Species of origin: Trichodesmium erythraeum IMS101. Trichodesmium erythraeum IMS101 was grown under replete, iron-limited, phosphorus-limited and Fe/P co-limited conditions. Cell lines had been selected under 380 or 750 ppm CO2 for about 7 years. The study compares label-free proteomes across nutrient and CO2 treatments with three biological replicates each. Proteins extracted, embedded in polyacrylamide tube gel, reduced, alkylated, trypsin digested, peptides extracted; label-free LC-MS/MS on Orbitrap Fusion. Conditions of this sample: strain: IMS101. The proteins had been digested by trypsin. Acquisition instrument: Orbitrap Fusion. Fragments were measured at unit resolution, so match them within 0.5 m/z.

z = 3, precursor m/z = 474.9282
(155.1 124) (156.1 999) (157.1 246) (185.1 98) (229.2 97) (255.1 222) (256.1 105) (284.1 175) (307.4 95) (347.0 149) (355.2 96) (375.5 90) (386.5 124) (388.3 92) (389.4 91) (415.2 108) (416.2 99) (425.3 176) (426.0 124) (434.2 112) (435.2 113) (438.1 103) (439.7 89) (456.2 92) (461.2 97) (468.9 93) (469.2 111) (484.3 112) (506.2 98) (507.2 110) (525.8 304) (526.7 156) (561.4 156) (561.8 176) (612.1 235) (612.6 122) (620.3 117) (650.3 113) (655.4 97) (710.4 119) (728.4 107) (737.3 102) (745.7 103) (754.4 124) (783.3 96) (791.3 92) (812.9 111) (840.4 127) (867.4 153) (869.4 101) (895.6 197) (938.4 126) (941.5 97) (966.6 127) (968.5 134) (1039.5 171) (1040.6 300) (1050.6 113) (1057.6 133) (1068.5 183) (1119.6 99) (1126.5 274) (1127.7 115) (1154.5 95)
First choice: LSTAIARPETQVH
How sure: 99%
PTMs: none; Cleavages seen: 10 of 12; Source protein: 5-methyltetrahydropteroyltriglutamate--homocysteine methyltransferase (metE, Q117R7); Protein's organism: Trichodesmium erythraeum; Measured neutral mass: 1421.763 Da; Cleavage: one end was not made by the enzyme; Stretches of unproven order: I5-A6, P8-E9
Peaks accounted for: y1 156.1, y2 255.1, y5(2+) or y8-H2O(3+) 307.4, y7(2+) 434.2, y4 484.3, y9(2+) 525.8, y10(2+) 561.4, y11(2+) 612.1, y12(2+) 655.4, y6 710.4, b10 1040.6, y9 1050.6